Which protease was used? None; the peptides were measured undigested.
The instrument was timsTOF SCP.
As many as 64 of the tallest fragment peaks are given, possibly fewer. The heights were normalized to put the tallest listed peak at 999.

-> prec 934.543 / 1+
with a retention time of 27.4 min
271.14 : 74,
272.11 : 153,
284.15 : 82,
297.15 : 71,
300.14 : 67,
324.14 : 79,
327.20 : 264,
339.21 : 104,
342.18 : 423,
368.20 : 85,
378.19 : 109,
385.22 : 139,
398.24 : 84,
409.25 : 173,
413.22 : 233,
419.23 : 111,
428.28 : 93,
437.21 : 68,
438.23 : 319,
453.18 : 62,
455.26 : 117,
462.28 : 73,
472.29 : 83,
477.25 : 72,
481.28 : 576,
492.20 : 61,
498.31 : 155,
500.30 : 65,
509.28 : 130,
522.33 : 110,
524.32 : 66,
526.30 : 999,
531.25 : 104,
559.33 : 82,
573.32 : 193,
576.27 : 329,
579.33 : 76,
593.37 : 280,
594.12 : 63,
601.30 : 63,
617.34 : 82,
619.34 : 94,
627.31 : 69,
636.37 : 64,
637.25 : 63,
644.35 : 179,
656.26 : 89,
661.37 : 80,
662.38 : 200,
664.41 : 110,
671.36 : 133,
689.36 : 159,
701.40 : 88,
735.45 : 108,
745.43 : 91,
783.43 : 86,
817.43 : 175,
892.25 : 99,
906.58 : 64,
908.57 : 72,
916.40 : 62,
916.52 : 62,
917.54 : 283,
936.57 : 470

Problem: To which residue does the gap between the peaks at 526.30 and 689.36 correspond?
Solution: A gap of 163.06 fits tyrosine (Y), residue mass 163.06.

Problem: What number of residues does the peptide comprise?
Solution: Residues: 9.

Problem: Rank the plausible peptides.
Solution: AQAAALYKV
Certainty: very strong

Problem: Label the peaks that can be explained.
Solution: y3 at 409.25 | y4 at 522.33 | y5 at 593.37 | y6 at 664.41 | y7 at 735.45 | b3 at 271.14 | b4 at 342.18 | b5 at 413.22 | b6 at 526.30 | b7 at 689.36 | b6-NH3 at 509.28 | b7-H2O at 671.36 | a5 at 385.22 | a6 at 498.31 | a7 at 661.37 | precursor-H2O at 916.52 | int AAAL at 327.20 | int AALY at 419.23